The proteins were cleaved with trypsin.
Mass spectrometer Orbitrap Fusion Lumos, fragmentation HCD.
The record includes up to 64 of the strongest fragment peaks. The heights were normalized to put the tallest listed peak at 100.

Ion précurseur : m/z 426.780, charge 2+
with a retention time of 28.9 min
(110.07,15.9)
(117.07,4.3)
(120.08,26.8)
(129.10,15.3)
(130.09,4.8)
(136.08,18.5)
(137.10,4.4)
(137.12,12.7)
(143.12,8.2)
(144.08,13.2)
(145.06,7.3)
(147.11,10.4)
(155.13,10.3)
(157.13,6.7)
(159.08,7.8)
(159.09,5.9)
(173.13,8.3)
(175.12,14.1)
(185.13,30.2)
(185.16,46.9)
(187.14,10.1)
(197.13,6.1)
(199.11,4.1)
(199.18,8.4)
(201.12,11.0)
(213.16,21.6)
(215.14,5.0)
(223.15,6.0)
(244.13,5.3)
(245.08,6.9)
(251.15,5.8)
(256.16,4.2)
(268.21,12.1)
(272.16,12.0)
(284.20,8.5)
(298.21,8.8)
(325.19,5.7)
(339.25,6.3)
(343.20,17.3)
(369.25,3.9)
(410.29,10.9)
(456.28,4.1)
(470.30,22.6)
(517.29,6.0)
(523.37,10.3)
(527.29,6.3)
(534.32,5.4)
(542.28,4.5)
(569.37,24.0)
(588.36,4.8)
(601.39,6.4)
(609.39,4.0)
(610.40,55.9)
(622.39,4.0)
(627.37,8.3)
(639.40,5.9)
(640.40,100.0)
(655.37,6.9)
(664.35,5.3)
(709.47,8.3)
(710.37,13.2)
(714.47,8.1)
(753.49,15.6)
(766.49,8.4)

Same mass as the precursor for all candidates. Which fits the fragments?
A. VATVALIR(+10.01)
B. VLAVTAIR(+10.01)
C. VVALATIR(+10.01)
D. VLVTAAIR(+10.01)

B, namely VLAVTAIR(+10.01). In terms of matched b and y ions, the counts are 4 for A, 9 for B, 4 for C and 6 for D.

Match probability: 99%
Assignments: y1 at 185.13, y2 at 298.21, y3 at 369.25, y4 at 470.30, y5 at 569.37, y6 at 640.40, y7 at 753.49, b2 at 213.16, b3 at 284.20, y6-H2O at 622.39, a2 at 185.16, int AVT at 272.16, int AVTA at 343.20